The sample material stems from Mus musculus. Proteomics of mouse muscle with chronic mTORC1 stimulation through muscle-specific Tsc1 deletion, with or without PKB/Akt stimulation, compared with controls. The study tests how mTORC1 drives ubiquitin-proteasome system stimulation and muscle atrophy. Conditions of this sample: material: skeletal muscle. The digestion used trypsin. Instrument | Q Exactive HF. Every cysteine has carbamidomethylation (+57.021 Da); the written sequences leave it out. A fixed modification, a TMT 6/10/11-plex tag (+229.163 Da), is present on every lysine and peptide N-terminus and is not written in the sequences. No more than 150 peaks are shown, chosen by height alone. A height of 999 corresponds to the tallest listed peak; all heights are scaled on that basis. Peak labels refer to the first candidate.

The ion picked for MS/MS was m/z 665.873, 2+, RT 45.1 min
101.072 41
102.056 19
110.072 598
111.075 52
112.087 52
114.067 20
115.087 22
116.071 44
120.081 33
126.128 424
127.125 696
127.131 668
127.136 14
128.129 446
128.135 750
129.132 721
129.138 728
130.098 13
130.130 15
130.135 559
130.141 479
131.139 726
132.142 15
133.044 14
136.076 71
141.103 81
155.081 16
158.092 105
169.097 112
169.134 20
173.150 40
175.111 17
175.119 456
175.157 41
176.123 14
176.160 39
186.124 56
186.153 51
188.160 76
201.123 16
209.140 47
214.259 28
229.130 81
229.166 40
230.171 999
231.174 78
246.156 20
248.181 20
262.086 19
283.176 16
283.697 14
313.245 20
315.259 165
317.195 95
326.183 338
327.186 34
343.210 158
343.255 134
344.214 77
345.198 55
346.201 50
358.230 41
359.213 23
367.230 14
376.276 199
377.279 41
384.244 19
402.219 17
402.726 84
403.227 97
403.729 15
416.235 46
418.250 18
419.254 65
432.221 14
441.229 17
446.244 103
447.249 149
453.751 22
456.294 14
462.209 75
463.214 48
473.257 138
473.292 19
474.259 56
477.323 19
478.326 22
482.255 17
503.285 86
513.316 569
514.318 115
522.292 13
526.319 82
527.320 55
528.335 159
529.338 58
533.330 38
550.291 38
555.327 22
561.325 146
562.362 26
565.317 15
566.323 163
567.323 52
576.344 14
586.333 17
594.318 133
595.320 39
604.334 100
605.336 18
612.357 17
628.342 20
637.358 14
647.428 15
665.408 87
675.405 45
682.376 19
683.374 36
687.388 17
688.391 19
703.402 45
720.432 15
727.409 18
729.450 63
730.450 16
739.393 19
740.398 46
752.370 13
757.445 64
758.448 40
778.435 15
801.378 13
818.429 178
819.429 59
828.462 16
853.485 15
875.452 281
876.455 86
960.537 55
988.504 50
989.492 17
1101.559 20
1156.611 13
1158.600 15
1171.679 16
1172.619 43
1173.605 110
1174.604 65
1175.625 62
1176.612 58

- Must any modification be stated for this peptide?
  None.

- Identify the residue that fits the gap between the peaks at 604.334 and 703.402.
  gap=99.068; residue=valine (V); residue mass=99.068

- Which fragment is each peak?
  175.119 -> y1 +R | 246.156 -> y2 +A | 343.210 -> y3 +P | 456.294 -> y4 +I | 513.316 -> y5 +G | 628.342 -> y6 +D | 727.409 -> y7 +V | 828.462 -> y8 +T | 343.255 -> b1 +I | 503.285 -> b2 +C | 604.334 -> b3 +T | 703.402 -> b4 +V | 818.429 -> b5 +D | 875.452 -> b6 +G | 158.092 -> y1-NH3 | 229.130 -> y2-NH3 | 326.183 -> y3-NH3 | 315.259 -> a1 | 576.344 -> a3 | 675.405 -> a4 | 112.087 -> immonium R-NH3 | 133.044 -> immonium C(cam) | 230.171 -> tag ion | 126.128 -> reporter ion | 127.125 -> reporter ion | 127.131 -> reporter ion | 127.136 -> reporter ion | 128.129 -> reporter ion | 128.135 -> reporter ion | 129.132 -> reporter ion | 129.138 -> reporter ion | 130.130 -> reporter ion | 130.135 -> reporter ion | 130.141 -> reporter ion | 131.139 -> reporter ion | 132.142 -> reporter ion 13C | 176.123 -> y1 13C | 231.174 -> tag ion 13C | 327.186 -> y3-NH3 13C | 344.214 -> y3 13C | 514.318 -> y5 13C | 605.336 -> b3 13C | 819.429 -> b5 13C | 876.455 -> b6 13C

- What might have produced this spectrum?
  - ICTVDGIPAR - 99%